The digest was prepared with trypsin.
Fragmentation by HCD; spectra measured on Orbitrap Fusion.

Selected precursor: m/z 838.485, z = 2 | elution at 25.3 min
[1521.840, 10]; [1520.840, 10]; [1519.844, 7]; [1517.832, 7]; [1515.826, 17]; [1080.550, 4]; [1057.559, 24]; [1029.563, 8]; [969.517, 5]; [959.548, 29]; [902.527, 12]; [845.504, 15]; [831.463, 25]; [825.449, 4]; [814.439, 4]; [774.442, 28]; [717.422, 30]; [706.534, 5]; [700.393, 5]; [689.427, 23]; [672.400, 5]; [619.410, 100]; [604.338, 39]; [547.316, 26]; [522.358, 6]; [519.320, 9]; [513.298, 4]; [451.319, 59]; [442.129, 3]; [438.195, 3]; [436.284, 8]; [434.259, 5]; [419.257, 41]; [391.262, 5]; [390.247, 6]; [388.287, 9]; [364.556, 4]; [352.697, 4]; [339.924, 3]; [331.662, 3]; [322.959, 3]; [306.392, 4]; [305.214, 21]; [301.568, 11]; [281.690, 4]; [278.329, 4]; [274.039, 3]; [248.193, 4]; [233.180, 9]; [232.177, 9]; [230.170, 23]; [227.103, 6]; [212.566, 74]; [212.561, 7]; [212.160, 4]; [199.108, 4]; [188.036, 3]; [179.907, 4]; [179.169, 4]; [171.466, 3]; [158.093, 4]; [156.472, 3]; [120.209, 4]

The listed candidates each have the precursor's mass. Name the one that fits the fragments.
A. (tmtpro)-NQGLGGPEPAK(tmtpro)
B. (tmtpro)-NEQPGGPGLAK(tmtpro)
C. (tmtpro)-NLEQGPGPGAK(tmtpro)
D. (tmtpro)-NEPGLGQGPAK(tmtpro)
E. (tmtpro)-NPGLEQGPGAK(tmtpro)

A, which is (tmtpro)-NQGLGGPEPAK(tmtpro). Compare the matched b and y ions: 13 for A, 3 for B, 3 for C, 5 for D and 3 for E.

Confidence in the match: high
Peak labels: 199.108 (int PE-CO), 227.103 (int PE), 305.214 (cleaved tag), 391.262 (a1), 419.257 (b1), 451.319 (y1), 519.320 (a2), 522.358 (y2), 547.316 (b2), 604.338 (b3), 619.410 (y3), 689.427 (a4), 700.393 (b4-NH3), 717.422 (b4), 774.442 (b5), 814.439 (b6-NH3), 831.463 (b6), 845.504 (y5), 902.527 (y6), 959.548 (y7), 1029.563 (a8), 1057.559 (b8)